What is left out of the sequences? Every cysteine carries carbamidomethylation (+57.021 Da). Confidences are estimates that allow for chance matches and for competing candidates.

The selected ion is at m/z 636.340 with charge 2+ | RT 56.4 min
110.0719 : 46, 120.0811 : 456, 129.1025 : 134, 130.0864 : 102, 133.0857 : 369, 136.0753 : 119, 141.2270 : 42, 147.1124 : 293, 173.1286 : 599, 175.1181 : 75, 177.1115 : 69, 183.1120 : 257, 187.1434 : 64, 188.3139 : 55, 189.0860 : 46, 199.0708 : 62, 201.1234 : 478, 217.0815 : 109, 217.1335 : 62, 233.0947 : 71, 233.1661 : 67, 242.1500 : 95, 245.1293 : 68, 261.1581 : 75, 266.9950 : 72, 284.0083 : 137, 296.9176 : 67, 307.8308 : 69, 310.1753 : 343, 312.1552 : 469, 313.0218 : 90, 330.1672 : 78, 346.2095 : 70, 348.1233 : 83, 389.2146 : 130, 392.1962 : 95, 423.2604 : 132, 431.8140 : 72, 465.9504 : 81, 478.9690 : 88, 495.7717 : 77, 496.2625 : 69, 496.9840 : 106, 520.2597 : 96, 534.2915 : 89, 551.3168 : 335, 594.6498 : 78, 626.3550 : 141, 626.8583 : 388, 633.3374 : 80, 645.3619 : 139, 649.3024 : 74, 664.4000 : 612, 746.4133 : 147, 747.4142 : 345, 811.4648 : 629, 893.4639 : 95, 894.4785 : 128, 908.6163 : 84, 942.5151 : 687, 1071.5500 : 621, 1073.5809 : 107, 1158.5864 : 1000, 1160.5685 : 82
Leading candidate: ISEMFLQIYK
Probability correct: 99%
Could also be: n/a
Explained intensity: 69% | From protein: Mucin-1 (MUC1, P15941) | Residues: 1073-1082 | Organism: Homo sapiens | Measured neutral mass: 1270.665 Da
Peak assignments:
imm. F	120.0811
y(1)-H2O+	129.1025
y(1)-NH3+	130.0864
imm. Y	136.0753
y(1)+	147.1124
a(2)+	173.1286
b(2)-H2O+	183.1120
internal-SE-CO	189.0860
internal-SE-H2O	199.0708
b(2)+	201.1234
internal-SE	217.0815
internal-FL-CO	233.1661
internal-LQ	242.1500
internal-FL	261.1581
y(2)+	310.1753
b(3)-H2O+	312.1552
b(3)+	330.1672
internal-SEM	348.1233
internal-FLQ	389.2146
internal-MFL	392.1962
y(3)+	423.2604
internal-MFLQ	520.2597
y(4)-NH3+	534.2915
y(4)+	551.3168
y(5)+	664.4000
y(6)+	811.4648
y(7)+	942.5151
y(8)+	1071.5500
y(9)+	1158.5864

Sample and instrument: The sample originates from Homo sapiens. MS2 fragmentation method: HCD.